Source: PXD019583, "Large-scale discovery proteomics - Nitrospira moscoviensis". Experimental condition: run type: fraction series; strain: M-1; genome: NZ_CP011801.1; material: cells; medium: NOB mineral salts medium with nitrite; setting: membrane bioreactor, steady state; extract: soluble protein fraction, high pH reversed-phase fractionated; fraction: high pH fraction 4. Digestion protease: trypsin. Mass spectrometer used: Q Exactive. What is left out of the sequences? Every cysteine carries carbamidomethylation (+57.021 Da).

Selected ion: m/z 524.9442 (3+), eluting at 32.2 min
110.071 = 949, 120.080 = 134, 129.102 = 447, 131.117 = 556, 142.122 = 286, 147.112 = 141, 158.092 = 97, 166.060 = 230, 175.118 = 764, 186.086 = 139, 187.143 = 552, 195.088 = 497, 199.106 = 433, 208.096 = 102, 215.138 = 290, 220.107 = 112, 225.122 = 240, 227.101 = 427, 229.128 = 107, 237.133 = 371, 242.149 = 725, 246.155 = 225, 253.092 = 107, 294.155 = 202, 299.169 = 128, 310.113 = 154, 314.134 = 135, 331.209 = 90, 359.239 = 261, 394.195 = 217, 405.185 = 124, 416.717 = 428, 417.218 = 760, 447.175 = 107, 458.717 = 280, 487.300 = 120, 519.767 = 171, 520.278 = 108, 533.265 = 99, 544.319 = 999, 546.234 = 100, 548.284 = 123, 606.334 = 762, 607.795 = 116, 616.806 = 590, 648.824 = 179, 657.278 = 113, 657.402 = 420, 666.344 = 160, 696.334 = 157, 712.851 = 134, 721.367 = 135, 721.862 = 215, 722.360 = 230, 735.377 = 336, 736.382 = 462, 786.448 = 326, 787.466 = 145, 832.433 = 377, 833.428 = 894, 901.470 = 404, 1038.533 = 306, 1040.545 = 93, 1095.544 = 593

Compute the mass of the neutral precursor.
It is 1571.811 Da, since (m/z − 1.00728) × 3 gives that value.

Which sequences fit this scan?
- IQVHGHDELGQLAR: 0.99

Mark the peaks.
y1 at 175.118 | y2 at 246.155 | y3 at 359.239 | y4 at 487.300 | y5 at 544.319 | y6 at 657.402 | y7 at 786.448 | y8 at 901.470 | y9 at 1038.533 | y9^2+ at 519.767 | y10 at 1095.544 | y10^2+ at 548.284 | y11^2+ at 616.806 | y12^2+ at 666.344 | b2 at 242.149 | b7^2+ at 394.195 | b8^2+ at 458.717 | b11^2+ at 607.795 | y1-NH3 at 158.092 | y2-NH3 at 229.128 | y13-H2O^2+ at 721.367 | y13-NH3^2+ at 721.862 | b2-NH3 at 225.122 | internal-GQ at 186.086 | internal-HG at 195.088 | internal-VH at 237.133 | internal-HD at 253.092 | internal-VHG at 294.155 | internal-LGQ at 299.169 | internal-GHD at 310.113 | internal-HGHD at 447.175 | imm(H) at 110.071 | y13-NH3^2+ isotope at 722.360

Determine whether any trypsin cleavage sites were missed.
The peptide contains none.